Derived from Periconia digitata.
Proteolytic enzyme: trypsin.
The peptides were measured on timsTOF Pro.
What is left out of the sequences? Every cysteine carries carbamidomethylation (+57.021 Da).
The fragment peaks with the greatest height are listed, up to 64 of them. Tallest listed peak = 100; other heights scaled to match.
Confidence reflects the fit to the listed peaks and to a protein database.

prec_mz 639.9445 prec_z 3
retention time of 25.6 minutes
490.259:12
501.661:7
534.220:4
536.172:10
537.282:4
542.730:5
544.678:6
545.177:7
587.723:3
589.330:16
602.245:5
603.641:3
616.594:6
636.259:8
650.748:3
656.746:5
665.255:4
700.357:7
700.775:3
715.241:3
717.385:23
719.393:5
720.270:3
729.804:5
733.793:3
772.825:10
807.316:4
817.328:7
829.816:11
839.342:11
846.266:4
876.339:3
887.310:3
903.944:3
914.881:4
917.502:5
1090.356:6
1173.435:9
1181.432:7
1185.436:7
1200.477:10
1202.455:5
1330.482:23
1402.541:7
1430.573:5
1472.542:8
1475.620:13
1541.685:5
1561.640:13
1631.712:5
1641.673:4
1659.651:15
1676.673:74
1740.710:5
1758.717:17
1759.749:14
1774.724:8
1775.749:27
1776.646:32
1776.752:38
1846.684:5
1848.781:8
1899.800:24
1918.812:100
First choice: AAVDSGFADNSLQVGQTGK, carrying an iron(III) ion in place of three protons (+52.911 Da) at an undetermined site - tentative
Observed mass: 1916.812 Da
Assigned peaks: 490.259: y5, 589.330: y6, 700.357: y7-17, 700.775: y13-17^2, 717.385: y7, 914.881: y18-18^2, 917.502: y9, 1561.640: y15, 1659.651: y16-17, 1676.673: y16, 1758.717: y17-17, 1775.749: y17, 1776.752: y17+i